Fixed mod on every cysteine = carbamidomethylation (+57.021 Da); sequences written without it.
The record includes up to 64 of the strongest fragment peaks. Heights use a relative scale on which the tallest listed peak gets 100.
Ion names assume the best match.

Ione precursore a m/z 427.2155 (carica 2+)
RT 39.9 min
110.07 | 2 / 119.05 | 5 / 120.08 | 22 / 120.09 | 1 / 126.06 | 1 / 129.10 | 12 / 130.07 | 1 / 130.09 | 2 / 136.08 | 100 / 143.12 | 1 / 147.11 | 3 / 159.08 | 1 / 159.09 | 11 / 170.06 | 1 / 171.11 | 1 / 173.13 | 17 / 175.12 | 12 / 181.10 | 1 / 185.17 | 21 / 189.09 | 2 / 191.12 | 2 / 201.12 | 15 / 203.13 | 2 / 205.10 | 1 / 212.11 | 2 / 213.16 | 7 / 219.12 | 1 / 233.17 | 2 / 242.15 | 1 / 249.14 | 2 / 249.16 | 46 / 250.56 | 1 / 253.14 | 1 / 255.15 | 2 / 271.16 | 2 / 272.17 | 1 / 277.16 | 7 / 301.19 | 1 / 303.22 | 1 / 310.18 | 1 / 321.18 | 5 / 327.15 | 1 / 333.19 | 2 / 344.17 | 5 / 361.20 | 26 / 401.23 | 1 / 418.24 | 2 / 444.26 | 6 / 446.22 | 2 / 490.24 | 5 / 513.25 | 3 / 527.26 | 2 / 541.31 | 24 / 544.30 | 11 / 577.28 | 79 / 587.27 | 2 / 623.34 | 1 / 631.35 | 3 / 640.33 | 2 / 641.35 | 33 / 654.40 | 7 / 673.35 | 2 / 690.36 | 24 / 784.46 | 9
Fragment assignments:
- y1 +R, 175.12
- y2 +W, 361.20
- y3 +E, 490.24
- y4 +S, 577.28
- y5 +L, 690.36
- b2 +YL, 277.16
- y2-NH3, 344.17
- a2, 249.16
- internal LS-CO, 173.13
- internal LS, 201.12
- immonium Y, 136.08
- immonium W, 159.09
Candidate: YLSEWR (0.98)
Elemental formula: C40H56N10O11; Calculated monoisotopic mass: 852.4130 Da; Precursor mass error: +4.0 ppm; Intensity explained: 60%; Bonds covered: 5 of 5

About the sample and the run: Species of origin: Homo sapiens. The enzyme used for digestion was trypsin. Fragment ions were generated by HCD.